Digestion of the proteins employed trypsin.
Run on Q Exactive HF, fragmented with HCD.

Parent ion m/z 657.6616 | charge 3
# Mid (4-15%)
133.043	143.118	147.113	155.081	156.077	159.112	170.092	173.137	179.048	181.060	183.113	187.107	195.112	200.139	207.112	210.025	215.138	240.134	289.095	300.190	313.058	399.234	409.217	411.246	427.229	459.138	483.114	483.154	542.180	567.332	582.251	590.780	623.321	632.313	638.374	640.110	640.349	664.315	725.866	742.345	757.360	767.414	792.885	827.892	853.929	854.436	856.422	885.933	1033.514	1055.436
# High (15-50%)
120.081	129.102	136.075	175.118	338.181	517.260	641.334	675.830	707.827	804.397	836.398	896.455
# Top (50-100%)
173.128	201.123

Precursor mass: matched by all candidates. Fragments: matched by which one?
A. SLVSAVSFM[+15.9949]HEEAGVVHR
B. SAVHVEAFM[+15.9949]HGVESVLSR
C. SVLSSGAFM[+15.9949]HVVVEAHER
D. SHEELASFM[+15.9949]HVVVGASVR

Answer: A, SLVSAVSFM[+15.9949]HEEAGVVHR.

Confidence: 99%
Labelled peaks: y1 175.12, y3 411.25, y5 567.33, y6 638.37, y7 767.41, y8 896.46, y9 1033.51, y9++ 517.26, y10++ 590.78, y11++ 664.32, y12++ 707.83, y13++ 757.36, y14++ 792.89, y15++ 836.40, y16++ 885.93, b2 201.12, b3 300.19, y11-CH4SO++ 632.31, y12-CH4SO++ 675.83, y15-CH4SO++ 804.40, y15-NH3++ 827.89, y16-CH4SO++ 853.93, b2-H2O 183.11, a2 173.13, internal VS-CO 159.11, internal VS 187.11, immonium F 120.08, y16-CH4SO++ M+1 854.44